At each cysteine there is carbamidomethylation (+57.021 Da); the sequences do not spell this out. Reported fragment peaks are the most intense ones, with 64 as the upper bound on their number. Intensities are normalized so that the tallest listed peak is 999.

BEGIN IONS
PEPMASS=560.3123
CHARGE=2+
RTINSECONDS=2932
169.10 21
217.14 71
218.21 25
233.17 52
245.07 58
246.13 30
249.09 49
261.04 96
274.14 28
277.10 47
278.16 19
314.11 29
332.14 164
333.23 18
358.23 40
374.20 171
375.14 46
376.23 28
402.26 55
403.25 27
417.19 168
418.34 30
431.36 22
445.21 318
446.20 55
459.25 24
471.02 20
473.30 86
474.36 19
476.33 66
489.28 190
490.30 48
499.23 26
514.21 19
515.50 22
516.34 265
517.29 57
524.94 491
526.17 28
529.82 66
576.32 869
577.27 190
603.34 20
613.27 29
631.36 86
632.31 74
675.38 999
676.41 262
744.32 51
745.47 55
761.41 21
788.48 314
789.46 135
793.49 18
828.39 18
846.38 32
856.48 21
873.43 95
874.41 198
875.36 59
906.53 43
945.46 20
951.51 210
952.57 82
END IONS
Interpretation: APYLVSSQVR
Confidence: 99%
Monoisotopic mass: 1118.6084 Da | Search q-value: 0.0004 | From protein: PB1 domain-containing protein (mhp683, Q5ZZM4) | Residues: 491-500 | Species: Mesomycoplasma hyopneumoniae | Measured neutral mass: 1118.610 Da
Peak identities: 274.14 -> y(2); 402.26 -> y(3); 489.28 -> y(4); 576.32 -> y(5); 675.38 -> y(6); 788.48 -> y(7); 951.51 -> y(8); 476.33 -> y(8)++; 524.94 -> y(9)++; 169.10 -> b(2); 332.14 -> b(3); 445.21 -> b(4); 631.36 -> b(6); 846.38 -> b(8); 945.46 -> b(9); 314.11 -> b(3)-H2O; 613.27 -> b(6)-H2O; 828.39 -> b(8)-H2O; 417.19 -> a(4); 446.20 -> b(4) M+1; 490.30 -> y(4) M+1; 577.27 -> y(5) M+1; 676.41 -> y(6) M+1; 789.46 -> y(7) M+1; 952.57 -> y(8) M+1

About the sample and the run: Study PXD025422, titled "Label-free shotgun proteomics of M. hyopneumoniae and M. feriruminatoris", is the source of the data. Species in the dataset: Mesomycoplasma hyopneumoniae 232 and Mycoplasma feriruminatoris. Enzyme: trypsin. The fragmentation method was CID, and the measurements were made on LTQ Orbitrap Velos. Low-resolution MS/MS; allow 0.5 m/z on fragment masses.